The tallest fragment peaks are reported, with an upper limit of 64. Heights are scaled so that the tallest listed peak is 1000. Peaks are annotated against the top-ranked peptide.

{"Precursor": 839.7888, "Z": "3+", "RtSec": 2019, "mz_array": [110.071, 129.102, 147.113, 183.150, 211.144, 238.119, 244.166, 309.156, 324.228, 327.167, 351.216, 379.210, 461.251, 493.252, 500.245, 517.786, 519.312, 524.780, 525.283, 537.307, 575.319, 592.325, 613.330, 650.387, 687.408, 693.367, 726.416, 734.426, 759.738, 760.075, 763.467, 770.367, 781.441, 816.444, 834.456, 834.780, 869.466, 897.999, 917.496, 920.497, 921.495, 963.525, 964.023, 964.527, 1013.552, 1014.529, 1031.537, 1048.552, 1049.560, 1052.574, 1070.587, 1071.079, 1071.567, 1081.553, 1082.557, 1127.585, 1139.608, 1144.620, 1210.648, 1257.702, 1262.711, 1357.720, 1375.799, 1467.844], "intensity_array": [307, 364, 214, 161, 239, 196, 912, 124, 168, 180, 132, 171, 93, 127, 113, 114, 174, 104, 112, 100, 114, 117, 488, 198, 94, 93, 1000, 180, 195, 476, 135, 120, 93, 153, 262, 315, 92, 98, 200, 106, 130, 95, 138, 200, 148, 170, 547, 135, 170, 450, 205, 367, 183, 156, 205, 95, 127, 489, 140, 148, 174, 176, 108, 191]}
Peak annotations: y1 +K (147.113); y5 (519.312); y7 +YV (781.441); y10 +DNA (1081.553); y17++ (963.525); b4 (379.210); b5 +N (493.252); b6 +V (592.325); b7 +T (693.367); b9 +LN (920.497); b10 +Q (1048.552); b10++ (524.780); y1-H2O (129.102); b10-NH3 (1031.537); b11-NH3 (1144.620); a4 (351.216); Imm-H (110.071); b10++ isotope (525.283); y17++ isotope (964.023); y17++ 2nd isotope (964.527); b10 isotope (1049.560); y10 isotope (1082.557)
Peptide call: AGIHNVTLNQIFKDNAYVGTTLK, probability 90%
PTMs: none | Error: +2.3 ppm | Bond coverage: 10 of 22 | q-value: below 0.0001 | Precursor neutral mass: 2516.345 Da

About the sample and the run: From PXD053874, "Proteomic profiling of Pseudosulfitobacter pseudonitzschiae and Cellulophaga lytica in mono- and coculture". The study covers Cellulophaga lytica and Pseudosulfitobacter pseudonitzschiae. The study examines how coculture on agar affects the proteomes of the marine bacteria Pseudosulfitobacter pseudonitzschiae SW and Cellulophaga lytica PlyA2, which interact through microbial hitchhiking. Monocultures of each strain and cocultures were grown on rich marine agar, with four biological replicate plates per condition, and analysed by label-free shotgun proteomics. Conditions of this sample: material: cells from agar colonies; medium: RMAR agar (1.2% agar). Digested with trypsin. Spectra from Orbitrap Exploris 480, fragmentation method HCD.